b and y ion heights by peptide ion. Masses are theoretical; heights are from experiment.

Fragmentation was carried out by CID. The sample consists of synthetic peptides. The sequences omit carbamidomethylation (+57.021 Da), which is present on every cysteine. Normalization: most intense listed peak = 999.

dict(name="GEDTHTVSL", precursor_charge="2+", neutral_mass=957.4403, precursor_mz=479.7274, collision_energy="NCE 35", mz=[187.07,219.13,302.10,318.20,321.13,329.18,370.66,386.70,403.15,414.18,419.25,451.22,540.20,556.31,641.25,657.36,740.32,772.38,827.35,901.43], intensity=[89,636,23,13,2,3,18,16,19,172,25,55,38,18,40,33,999,206,420,1], ann=["b2","y2","b3","y3","b6(2+)","y6(2+)","b7(2+)","y7(2+)","b4","b8(2+)","y4","y8(2+)","b5","y5","b6","y6","b7","y7","b8","y8"])

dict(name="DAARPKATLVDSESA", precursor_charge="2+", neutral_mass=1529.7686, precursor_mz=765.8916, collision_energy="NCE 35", mz=[258.11,306.13,393.16,406.22,414.21,462.77,508.19,511.26,512.30,559.29,569.81,607.26,613.33,637.34,639.36,672.86,677.85,708.38,710.39,720.34,721.37,811.44,821.39,892.43,924.53,1020.52,1023.59,1117.57,1138.62,1225.65,1273.67,1344.71,1354.70], intensity=[49,18,48,21,526,35,74,85,137,26,899,135,143,90,285,124,750,990,329,205,931,133,68,50,394,7,999,186,481,65,18,9,24], ann=["b3","y3","y4","b8(2+)","b4","b9(2+)","y5","b5","b10(2+)","y11(2+)","b11(2+)","y6","b12(2+)","y12(2+)","b6","y13(2+)","b13(2+)","y14(2+)","b7","y7","b14(2+)","b8","y8","y9","b9","y10","b10","y11","b11","b12","y12","y13","b13"])

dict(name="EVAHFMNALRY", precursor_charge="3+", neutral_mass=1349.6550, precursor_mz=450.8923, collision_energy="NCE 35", mz=[182.08,226.14,229.12,261.66,292.64,318.68,338.18,358.17,384.20,415.19,437.21,450.71,451.27,457.73,522.30,526.26,561.78,584.28,585.30,611.31,636.35,715.32,767.39,829.37,1051.51], intensity=[165,107,74,230,2,566,999,29,207,27,10,24,325,62,835,64,262,308,98,1,847,12,1,1,1], ann=["y1","y3(2+)","b2","y4(2+)","b5(2+)","y5(2+)","y2","b6(2+)","y6(2+)","b7(2+)","b4","b8(2+)","y3","y7(2+)","y4","y8(2+)","y9(2+)","b5","b10(2+)","y10(2+)","y5","b6","y6","b7","y8"])

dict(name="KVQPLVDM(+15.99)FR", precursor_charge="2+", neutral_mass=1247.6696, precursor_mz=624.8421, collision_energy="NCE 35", mz=[175.12,228.17,322.19,333.22,342.16,356.23,398.70,447.23,453.28,464.25,469.22,511.26,560.79,566.37,584.25,665.43,683.32,780.46,796.40,893.45,927.50,1021.51,1074.57,1120.58], intensity=[1,49,38,1,2,105,13,83,6,2,180,32,11,28,272,46,91,164,47,999,7,180,11,139], ann=["y1","b2","y2","b6(2+)","y5(2+)","b3","y6(2+)","y7(2+)","b4","b8(2+)","y3","y8(2+)","y9(2+)","b5","y4","b6","y5","b7","y6","y7","b8","y8","b9","y9"])

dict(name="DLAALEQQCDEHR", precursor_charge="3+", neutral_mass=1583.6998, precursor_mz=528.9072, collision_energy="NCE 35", mz=[175.12,221.11,229.12,278.63,300.16,312.18,358.64,371.19,422.67,441.22,484.28,486.70,551.22,556.25,607.76,613.32,643.28,678.80,716.28,735.34,741.38,844.34,869.44,972.40,1029.47,1101.44,1214.52,1273.54], intensity=[1,1,94,1,51,1,2,31,4,1,21,19,110,1,203,5,331,999,1,1,3,1,1,1,1,1,1,1], ann=["y1","y3(2+)","b2","y4(2+)","b3","y2","y5(2+)","b4","y6(2+)","y3","b5","y7(2+)","y8(2+)","y4","y9(2+)","b6","y10(2+)","y11(2+)","y5","y12(2+)","b7","y6","b8","y7","b9","y8","y9","b11"])

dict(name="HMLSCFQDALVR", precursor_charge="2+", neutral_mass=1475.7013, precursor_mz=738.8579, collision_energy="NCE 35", mz=[269.11,274.19,351.20,382.19,387.27,458.31,469.22,504.75,510.21,545.73,548.27,573.34,602.27,604.81,629.25,670.33,701.39,776.32,848.46,904.38,1008.49,1019.41,1090.44,1095.53,1203.53,1208.61,1302.60,1339.65], intensity=[269,18,1,59,28,235,28,5,4,7,20,61,7,4,32,57,76,35,135,38,166,211,32,610,40,999,72,165], ann=["b2","y2","y6(2+)","b3","y3","y4","b4","y8(2+)","b8(2+)","b9(2+)","y9(2+)","y5","b10(2+)","y10(2+)","b5","y11(2+)","y6","b6","y7","b7","y8","b8","b9","y9","b10","y10","b11","y11"])

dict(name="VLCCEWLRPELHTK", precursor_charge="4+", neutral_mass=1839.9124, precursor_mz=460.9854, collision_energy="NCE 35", mz=[147.11,166.77,193.11,213.16,242.14,248.16,249.66,294.17,314.18,331.87,362.70,373.19,385.22,393.89,440.75,490.25,531.93,533.22,543.59,559.27,565.61,590.34,627.35,654.86,662.26,672.32,724.40,734.87,797.39,814.89,848.34,871.43,961.43,1117.53], intensity=[1,1,1,39,1,3,21,1,1,4,2,13,4,11,16,61,10,5,999,3,1,36,1,14,9,17,5,22,1,4,1,1,1,1], ann=["y1","y4(3+)","y3(2+)","b2","y6(3+)","y2","y4(2+)","y7(3+)","y5(2+)","y8(3+)","y6(2+)","b3","y3","y9(3+)","y7(2+)","y11(3+)","b12(3+)","b4","y12(3+)","b8(2+)","b13(3+)","y9(2+)","y5","y10(2+)","b5","b10(2+)","y6","y11(2+)","b12(2+)","y12(2+)","b6","y13(2+)","b7","b8"])

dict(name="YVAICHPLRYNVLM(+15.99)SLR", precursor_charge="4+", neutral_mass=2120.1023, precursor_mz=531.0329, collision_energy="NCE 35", mz=[175.12,188.12,263.14,288.20,318.18,334.18,367.72,370.87,372.68,375.24,421.20,424.74,425.22,427.58,447.26,459.93,463.24,496.26,505.61,506.27,522.27,555.80,558.96,582.97,584.32,596.65,607.29,611.98,620.33,635.35,637.33,640.86,649.67,653.35,689.39,694.35,734.42,743.88,744.35,757.92,800.43,837.93,841.40,848.47,894.47,954.49,979.53,1011.53], intensity=[2,1,38,2,1,4,1,1,2,2,1,2,2,1,4,11,2,6,6,5,20,2,25,1,2,43,2,2,999,6,1,4,2,49,23,2,1,9,9,7,6,7,1,1,1,1,1,1], ann=["y1","y3(2+)","b2","y2","y5(2+)","b3","y6(2+)","b9(3+)","b6(2+)","y3","b7(2+)","y7(2+)","b10(3+)","y10(3+)","b4","y11(3+)","b11(3+)","b12(3+)","y12(3+)","y8(2+)","y4","b9(2+)","y13(3+)","b14(3+)","y9(2+)","y14(3+)","b5","b15(3+)","y15(3+)","y5","b10(2+)","y10(2+)","b16(3+)","y16(3+)","y11(2+)","b11(2+)","y6","b12(2+)","b6","y12(2+)","b13(2+)","y13(2+)","b7","y7","y14(2+)","b8","y16(2+)","y8"])

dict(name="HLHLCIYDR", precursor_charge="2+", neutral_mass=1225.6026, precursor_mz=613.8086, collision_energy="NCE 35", mz=[175.12,251.15,290.15,363.67,388.21,420.21,453.21,469.24,488.74,501.29,526.75,545.28,566.29,661.32,726.32,774.41,839.41,937.47,976.47,1052.50,1089.55], intensity=[27,342,8,4,36,4,39,12,290,73,23,261,34,17,180,38,344,21,999,118,43], ann=["y1","b2","y2","y5(2+)","b3","y6(2+)","y3","b7(2+)","y7(2+)","b4","b8(2+)","y8(2+)","y4","b5","y5","b6","y6","b7","y7","b8","y8"])

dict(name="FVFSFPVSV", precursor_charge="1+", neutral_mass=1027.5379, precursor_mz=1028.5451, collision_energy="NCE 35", mz=[304.19,394.21,401.24,481.24,548.31,628.31,635.34,725.37,782.41,824.43,881.48,911.47], intensity=[2,45,999,90,197,359,133,51,231,208,4,238], ann=["y3","b3","y4","b4","y5","b5","y6","b6","y7","b7","y8","b8"])

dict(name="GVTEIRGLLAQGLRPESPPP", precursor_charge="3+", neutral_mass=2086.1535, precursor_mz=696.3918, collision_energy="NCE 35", mz=[213.12,258.14,310.18,357.20,387.19,390.21,397.21,470.28,475.26,500.27,505.80,526.25,539.29,569.83,574.81,598.34,623.30,631.35,654.89,656.37,687.89,716.40,732.94,779.40,781.46,794.45,826.48,845.98,850.99,889.50,892.49,915.52,938.03,939.56,949.51,966.04,986.55,1010.60,1015.57,1077.57,1138.66,1148.61,1195.68,1261.69], intensity=[30,3,146,1,4,1,13,13,5,6,17,4,16,25,20,26,229,42,49,26,70,11,322,41,17,15,21,51,28,999,23,3,82,19,22,10,46,8,11,12,1,6,2,1], ann=["y2","b3","y3","b7(2+)","b4","y7(2+)","y4","b9(2+)","y9(2+)","b5","b10(2+)","y5","y10(2+)","b11(2+)","y11(2+)","b12(2+)","y6","y12(2+)","b13(2+)","b6","y13(2+)","y14(2+)","b14(2+)","y7","b15(2+)","y15(2+)","b8","b16(2+)","y16(2+)","b17(2+)","y8","y17(2+)","b18(2+)","b9","y9","y18(2+)","b19(2+)","b10","y19(2+)","y10","b11","y11","b12","y12"])

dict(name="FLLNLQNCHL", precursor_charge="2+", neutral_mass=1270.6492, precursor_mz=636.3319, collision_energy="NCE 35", mz=[261.16,269.16,336.15,374.24,429.19,449.71,488.29,506.26,543.23,562.80,570.78,601.37,671.29,729.43,784.38,843.47,898.42,1003.50,1011.50,1124.59,1140.56], intensity=[479,78,2,174,182,57,213,999,749,118,116,283,731,200,548,46,950,17,779,15,1], ann=["b2","y2","y5(2+)","b3","y3","y7(2+)","b4","y8(2+)","y4","y9(2+)","b9(2+)","b5","y5","b6","y6","b7","y7","b8","y8","y9","b9"])